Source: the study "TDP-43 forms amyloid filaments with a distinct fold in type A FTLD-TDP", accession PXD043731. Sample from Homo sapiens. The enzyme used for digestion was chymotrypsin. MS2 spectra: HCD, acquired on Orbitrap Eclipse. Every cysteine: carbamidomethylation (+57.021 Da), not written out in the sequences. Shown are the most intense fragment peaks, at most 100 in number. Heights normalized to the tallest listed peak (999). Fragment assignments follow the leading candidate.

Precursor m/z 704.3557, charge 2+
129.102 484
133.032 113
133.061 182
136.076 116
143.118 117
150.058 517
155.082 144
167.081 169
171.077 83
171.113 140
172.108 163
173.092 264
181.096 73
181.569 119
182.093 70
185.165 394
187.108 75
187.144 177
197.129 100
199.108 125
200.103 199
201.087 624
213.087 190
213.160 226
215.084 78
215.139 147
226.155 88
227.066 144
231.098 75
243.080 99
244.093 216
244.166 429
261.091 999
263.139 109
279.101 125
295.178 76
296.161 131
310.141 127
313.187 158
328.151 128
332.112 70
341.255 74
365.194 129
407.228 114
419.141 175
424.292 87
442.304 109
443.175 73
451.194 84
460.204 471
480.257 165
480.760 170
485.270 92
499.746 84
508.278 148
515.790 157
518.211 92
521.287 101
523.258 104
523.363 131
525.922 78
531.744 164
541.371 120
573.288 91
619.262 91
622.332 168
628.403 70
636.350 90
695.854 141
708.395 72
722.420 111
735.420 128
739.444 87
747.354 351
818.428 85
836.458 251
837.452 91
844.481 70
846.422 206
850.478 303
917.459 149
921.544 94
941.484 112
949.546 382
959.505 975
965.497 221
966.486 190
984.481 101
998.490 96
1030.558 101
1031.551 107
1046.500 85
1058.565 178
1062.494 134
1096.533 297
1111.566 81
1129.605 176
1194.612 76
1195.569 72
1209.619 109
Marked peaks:
261.091 y2-H2O
959.505 b9
150.058 y1
185.165 a2
213.160 b2
1058.565 b10
1129.605 b11
419.141 int. SSED
480.760 b9++ iso1
480.257 b9++
523.363 b5-H2O
279.101 y2
541.371 b5
442.304 b4
424.292 b4-H2O
341.255 b3
628.403 b6
844.481 b8
332.112 int. SED
Possible sequences:
1) VIKTVSSEDVAEM 0.99
Elemental formula: C59H102N14O23S
Calculated monoisotopic mass: 1406.6963 Da
Precursor error: +0.4 ppm
Matched intensity: 28%
Bond coverage: 10 of 12
From protein: Phosphatidylinositol 5-phosphate 4-kinase type-2 beta (PIP4K2B, P78356)
Location: 148-160
Protein's organism: Homo sapiens
Neutral mass: 1406.697 Da